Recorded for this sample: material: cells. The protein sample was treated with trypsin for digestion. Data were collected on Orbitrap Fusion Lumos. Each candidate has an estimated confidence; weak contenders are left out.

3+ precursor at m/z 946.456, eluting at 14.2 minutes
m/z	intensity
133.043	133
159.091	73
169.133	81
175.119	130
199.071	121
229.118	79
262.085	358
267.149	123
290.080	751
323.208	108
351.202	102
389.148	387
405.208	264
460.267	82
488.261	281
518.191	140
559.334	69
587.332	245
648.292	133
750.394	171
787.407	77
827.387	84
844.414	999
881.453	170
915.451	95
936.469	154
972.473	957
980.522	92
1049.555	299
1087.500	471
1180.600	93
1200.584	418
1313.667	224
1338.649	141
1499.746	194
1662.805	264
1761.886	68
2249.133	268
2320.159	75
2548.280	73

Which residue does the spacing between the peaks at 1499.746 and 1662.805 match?
With a residue mass of 163.063, tyrosine (Y) matches the gap of 163.059.

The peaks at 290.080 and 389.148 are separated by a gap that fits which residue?
The step is 99.068; valine (V) has residue mass 99.068 and matches it.

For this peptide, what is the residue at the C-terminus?
Residue: arginine (R).

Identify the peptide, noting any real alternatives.
C[Carbamidomethyl]EVEAPGPVHVYWLLDGAPVQDTER
Conf.: 99%
Not ruled out: n/a

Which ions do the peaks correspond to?
133.04 is a1+, 159.09 is imm W, 175.12 is y1+, 229.12 is internal EV, 262.09 is a2+, 290.08 is b2+, 351.20 is internal PGPV, 389.15 is b3+, 405.21 is y3+, 488.26 is internal PGPVH, 518.19 is b4+, 587.33 is internal PGPVHV, 648.29 is y5+, 827.39 is y7-NH3+, 844.41 is y7+, 915.45 is y8+, 972.47 is y9+, 1087.50 is y10+, 1200.58 is y11+, 1313.67 is y12+, 1499.75 is y13+, 1662.81 is y14+, 1761.89 is y15+, 2249.13 is y20+, 2320.16 is y21+, 2548.28 is y23+

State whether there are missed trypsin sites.
Missed cleavages: none.

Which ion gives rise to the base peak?
m/z 844.414 is assigned as y7+, that is, the last 7 residues (PVQDTER), charge 1+.